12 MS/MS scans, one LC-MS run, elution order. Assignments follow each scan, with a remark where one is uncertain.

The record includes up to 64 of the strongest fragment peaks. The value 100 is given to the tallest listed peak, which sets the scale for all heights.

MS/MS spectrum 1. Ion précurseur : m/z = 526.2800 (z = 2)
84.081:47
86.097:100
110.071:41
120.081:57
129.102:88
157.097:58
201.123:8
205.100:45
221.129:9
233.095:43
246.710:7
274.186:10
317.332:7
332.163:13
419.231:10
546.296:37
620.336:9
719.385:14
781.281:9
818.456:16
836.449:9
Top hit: TMVVTVDASK via the M+1 peak, 85%
Interpreted peaks: [(84.08, "imm(K-NH3)"), (129.10, "y1-H2O"), (205.10, "a2"), (233.10, "b2"), (332.16, "b3"), (620.34, "y6"), (719.39, "y7"), (818.46, "y8")]

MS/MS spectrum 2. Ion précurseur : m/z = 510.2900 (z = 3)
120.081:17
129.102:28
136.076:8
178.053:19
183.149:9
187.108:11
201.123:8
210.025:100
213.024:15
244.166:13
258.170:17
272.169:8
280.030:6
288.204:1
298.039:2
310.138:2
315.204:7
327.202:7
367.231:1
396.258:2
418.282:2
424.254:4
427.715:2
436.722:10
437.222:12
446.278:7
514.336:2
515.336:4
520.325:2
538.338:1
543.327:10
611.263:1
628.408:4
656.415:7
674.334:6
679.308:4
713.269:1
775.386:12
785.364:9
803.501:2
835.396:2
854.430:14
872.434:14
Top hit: FKGIPLPTETEAPK via the M+1 peak, 99%
Interpreted peaks: [(120.08, "imm(F)"), (129.10, "y1-H2O"), (244.17, "y2"), (272.17, "b5²⁺"), (315.20, "y3"), (418.28, "a4"), (427.72, "y8-H2O²⁺"), (436.72, "y8²⁺"), (437.22, "y8²⁺ iso1"), (446.28, "b4"), (515.34, "a5"), (543.33, "b5"), (656.42, "b6"), (674.33, "y6"), (775.39, "y7"), (854.43, "y8-H2O"), (872.43, "y8")]

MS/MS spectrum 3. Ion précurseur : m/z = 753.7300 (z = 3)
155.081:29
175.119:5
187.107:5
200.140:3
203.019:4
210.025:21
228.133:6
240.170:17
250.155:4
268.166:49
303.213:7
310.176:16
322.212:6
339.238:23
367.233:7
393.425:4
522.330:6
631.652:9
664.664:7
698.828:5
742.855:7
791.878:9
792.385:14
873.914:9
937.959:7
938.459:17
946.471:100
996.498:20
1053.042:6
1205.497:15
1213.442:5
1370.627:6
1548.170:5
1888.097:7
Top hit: GPIVPEFC[+57.0215]KRPEPNDLVYK via the M+1 peak, 85%
Interpreted peaks: [(155.08, "b2"), (240.17, "a3"), (250.16, "b3-H2O"), (268.17, "b3"), (310.18, "y2"), (339.24, "a4"), (367.23, "b4"), (522.33, "y4"), (937.96, "y15-NH3²⁺"), (938.46, "y15-NH3²⁺ iso1"), (946.47, "y15²⁺")]

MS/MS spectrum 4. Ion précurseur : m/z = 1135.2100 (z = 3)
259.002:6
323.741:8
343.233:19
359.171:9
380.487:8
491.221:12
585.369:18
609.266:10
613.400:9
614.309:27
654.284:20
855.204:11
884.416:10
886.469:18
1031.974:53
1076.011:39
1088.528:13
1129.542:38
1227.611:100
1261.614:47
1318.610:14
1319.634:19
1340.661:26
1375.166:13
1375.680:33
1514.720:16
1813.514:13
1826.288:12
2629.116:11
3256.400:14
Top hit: FTQNYLDGSVKPHLMSEDIPEDWDKNPVK via the M+1 peak, 90%
Interpreted peaks: [(343.23, "y3"), (359.17, "b3-H2O"), (491.22, "b4"), (585.37, "y5"), (614.31, "y10²⁺"), (654.28, "b5"), (886.47, "y7"), (1031.97, "b18²⁺"), (1088.53, "b19²⁺"), (1227.61, "y10"), (1318.61, "y23²⁺"), (1340.66, "y11"), (1375.17, "y24²⁺")]

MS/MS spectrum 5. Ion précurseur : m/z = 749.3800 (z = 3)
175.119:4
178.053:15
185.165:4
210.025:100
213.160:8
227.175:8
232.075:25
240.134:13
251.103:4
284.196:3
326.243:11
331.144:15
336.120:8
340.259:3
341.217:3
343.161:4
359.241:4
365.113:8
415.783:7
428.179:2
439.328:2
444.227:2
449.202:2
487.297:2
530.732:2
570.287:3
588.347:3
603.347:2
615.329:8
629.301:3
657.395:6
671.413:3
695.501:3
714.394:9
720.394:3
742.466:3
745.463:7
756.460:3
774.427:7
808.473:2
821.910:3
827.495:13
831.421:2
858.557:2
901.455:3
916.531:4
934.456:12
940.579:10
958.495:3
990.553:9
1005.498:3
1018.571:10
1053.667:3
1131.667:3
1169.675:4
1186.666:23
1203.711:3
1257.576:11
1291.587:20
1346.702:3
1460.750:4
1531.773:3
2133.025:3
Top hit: AC[+57.0215]VLAAQANC[+57.0215]PVYIVHVMTK via the M+1 peak, 70%; AC[+57.0215]VLAAQ[+0.9840]ANC[+57.0215]PVYIVHVMTK, 25%
Interpreted peaks (best match): [(232.08, "b2"), (284.20, "int(VLA)"), (331.14, "b3"), (444.23, "b4"), (615.33, "y5"), (714.39, "y6"), (821.91, "y14-NH3²⁺"), (827.50, "y7"), (901.46, "y16²⁺"), (990.55, "y8"), (1186.67, "y10"), (1346.70, "y11"), (1460.75, "y12"), (1531.77, "y13")]

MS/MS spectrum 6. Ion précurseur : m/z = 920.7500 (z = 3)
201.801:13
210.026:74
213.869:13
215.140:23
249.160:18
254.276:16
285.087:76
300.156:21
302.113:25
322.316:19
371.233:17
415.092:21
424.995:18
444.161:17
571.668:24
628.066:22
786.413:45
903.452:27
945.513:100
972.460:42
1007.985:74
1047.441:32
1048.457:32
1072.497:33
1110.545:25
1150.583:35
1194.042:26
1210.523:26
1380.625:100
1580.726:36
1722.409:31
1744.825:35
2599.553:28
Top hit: WDAENEASLYSIGLYYC[+57.0215]KEEYR via the M+1 peak, 90%
Interpreted peaks: [(302.11, "b2"), (972.46, "y15²⁺"), (1007.99, "y16²⁺"), (1047.44, "y7"), (1072.50, "y17²⁺"), (1194.04, "y19²⁺"), (1210.52, "y8"), (1380.63, "y10"), (1580.73, "y12")]

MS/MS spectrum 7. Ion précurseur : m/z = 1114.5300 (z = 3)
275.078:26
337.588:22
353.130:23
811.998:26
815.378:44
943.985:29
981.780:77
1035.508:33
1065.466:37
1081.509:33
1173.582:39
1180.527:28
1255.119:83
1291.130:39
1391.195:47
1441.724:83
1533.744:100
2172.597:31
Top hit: NC[+57.0215]GQTSLAYLAAATHGYSAEAEELKAELESR via the M+1 peak, 55%
Interpreted peaks: [(275.08, "b2"), (1081.51, "y20²⁺"), (1173.58, "y22²⁺"), (1255.12, "y23²⁺"), (1533.74, "y29²⁺")]

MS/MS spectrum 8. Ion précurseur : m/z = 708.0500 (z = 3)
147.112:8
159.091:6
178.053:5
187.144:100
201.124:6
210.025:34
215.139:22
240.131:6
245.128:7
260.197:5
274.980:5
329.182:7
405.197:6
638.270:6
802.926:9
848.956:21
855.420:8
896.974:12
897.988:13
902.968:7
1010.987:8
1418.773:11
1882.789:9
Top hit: TINPFMDLSMEDKIILLK via the M+1 peak, 90%
Interpreted peaks: [(147.11, "y1"), (187.14, "y3²⁺"), (201.12, "int(LS)"), (215.14, "b2"), (245.13, "int(PF)"), (260.20, "y2"), (329.18, "b3")]

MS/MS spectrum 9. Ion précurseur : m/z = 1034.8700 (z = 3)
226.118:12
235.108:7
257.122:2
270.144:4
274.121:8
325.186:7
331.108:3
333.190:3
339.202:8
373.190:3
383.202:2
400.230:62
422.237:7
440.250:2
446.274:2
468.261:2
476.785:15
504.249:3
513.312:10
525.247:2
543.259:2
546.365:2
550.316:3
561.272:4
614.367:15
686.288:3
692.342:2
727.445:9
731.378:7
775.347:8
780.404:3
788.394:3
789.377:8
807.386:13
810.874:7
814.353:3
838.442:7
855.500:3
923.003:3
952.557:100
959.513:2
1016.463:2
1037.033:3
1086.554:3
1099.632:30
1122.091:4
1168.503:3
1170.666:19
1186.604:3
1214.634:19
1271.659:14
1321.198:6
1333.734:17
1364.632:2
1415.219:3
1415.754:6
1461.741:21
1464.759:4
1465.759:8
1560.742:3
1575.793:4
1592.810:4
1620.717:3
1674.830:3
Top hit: LC[+57.0215]STVLGQ[+0.9840]AVIDAVVNPPKEGDASYALWK, 70%; LC[+57.0215]STVLGQAVIDAVVNPPKEGDASYALWK via the M+1 peak, 5%
Interpreted peaks (best match): [(274.12, "b2"), (333.19, "y2"), (446.27, "y3"), (543.26, "b5-H2O"), (561.27, "b5"), (731.38, "b7"), (788.39, "y14²⁺"), (838.44, "y7"), (1037.03, "y19²⁺"), (1086.55, "y20²⁺"), (1122.09, "y21²⁺"), (1186.60, "y22²⁺"), (1271.66, "y24²⁺"), (1321.20, "y25²⁺"), (1415.22, "y27²⁺"), (1461.74, "y13"), (1575.79, "y14"), (1674.83, "y15")]

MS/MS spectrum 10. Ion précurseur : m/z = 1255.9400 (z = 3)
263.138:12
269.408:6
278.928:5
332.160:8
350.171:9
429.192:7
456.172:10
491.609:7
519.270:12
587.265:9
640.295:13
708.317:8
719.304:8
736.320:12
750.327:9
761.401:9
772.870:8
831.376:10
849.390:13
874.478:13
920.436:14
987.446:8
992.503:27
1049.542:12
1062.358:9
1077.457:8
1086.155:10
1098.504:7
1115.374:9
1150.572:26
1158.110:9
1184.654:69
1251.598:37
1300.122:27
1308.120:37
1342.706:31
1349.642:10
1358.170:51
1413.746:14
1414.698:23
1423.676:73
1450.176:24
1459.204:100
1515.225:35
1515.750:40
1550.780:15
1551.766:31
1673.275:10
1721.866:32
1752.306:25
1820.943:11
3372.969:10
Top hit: unknown

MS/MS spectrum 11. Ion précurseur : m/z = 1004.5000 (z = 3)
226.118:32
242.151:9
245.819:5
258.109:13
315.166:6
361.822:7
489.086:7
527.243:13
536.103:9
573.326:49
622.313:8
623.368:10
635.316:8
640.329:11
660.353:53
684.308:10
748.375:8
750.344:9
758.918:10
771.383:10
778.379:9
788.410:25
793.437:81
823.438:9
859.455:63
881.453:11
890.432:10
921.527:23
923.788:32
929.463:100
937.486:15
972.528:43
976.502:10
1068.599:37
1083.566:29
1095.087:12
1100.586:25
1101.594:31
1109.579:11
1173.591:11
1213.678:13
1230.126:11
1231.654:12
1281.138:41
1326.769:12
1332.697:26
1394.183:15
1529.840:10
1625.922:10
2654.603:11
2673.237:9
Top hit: GPAPQTN[+0.9840]QDDIIDEALTYFKPNIFFR, 35%; GPAPQTNQ[+0.9840]DDIIDEALTYFKPNIFFR, 30%; GPAPQTNQDDIIDEALTYFKPNIFFR via the M+1 peak, 20%
Interpreted peaks (best match): [(226.12, "b3"), (758.92, "y12²⁺"), (793.44, "y6"), (823.44, "y13²⁺"), (921.53, "y7"), (929.46, "y23³⁺"), (937.49, "y15²⁺"), (1068.60, "y8"), (1231.65, "y9"), (1281.14, "y21²⁺"), (1332.70, "y10"), (2673.24, "b24-NH3")]

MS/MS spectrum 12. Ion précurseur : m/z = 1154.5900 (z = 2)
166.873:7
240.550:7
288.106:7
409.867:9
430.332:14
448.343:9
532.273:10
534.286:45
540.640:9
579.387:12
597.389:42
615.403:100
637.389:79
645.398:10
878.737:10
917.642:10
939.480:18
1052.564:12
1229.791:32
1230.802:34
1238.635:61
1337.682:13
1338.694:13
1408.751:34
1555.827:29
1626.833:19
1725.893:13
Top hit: MSSYLVAFAVGELEYISAQTK via the M+1 peak, 90%
Interpreted peaks: [(288.11, "b3-H2O"), (534.29, "y5"), (939.48, "y8"), (1052.56, "y9"), (1238.64, "y11"), (1337.68, "y12"), (1338.69, "y12 iso1"), (1408.75, "y13"), (1555.83, "y14"), (1626.83, "y15"), (1725.89, "y16")]

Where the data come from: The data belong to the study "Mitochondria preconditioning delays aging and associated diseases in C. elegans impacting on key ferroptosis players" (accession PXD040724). organism=Caenorhabditis elegans. Sample conditions: material: whole worms; extract: tryptic digest of worm lysate. The protein sample was treated with trypsin for digestion. The peptides were measured on Q Exactive.